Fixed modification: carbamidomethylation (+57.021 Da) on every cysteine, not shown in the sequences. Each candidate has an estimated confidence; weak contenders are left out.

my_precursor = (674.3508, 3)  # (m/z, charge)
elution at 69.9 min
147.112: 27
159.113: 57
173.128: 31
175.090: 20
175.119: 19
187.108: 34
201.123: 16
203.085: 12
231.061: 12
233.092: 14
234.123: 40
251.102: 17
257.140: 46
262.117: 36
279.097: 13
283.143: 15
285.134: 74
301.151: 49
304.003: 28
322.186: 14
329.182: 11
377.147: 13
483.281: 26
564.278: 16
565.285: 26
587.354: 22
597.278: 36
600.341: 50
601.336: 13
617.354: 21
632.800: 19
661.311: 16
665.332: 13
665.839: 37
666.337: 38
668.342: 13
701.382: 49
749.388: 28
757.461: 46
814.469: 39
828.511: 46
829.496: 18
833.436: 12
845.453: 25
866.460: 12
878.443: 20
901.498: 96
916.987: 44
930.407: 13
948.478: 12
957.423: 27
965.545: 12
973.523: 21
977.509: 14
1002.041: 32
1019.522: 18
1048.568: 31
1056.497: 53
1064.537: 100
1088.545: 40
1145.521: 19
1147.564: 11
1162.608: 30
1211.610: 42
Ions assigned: 175.119 = y1 +R, 587.354 = y5, 757.461 = y7 +GL, 965.545 = y9 +HA, 483.281 = y9 2+, 957.423 = b8, 1056.497 = b9 +V, 597.278 = b10 2+ +H, 632.800 = b11 2+ +A, 661.311 = b12 2+ +G, 301.151 = a3, 668.342 = precursor-H2O 3+
Potential peptides:
  AEQLRDDEVHAGLGELLR (prob. 0.85)
  anything else (prob. 0.15)
Modified residues: none | Theoretical neutral mass: 2020.0338 Da | Precursor error: -1.6 ppm | Explained intensity: 18% | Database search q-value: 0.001 | Taxon: Bos taurus | Observed mass: 2020.031 Da | Residues the ladder does not order: A1-E8, G14-L17

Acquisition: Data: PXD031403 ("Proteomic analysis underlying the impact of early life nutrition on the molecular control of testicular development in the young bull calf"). Sampled organism(s): Bos taurus. Sample conditions: material: testes parenchyma. The enzyme used for digestion was trypsin. Note that the data were acquired on Q Exactive with HCD fragmentation.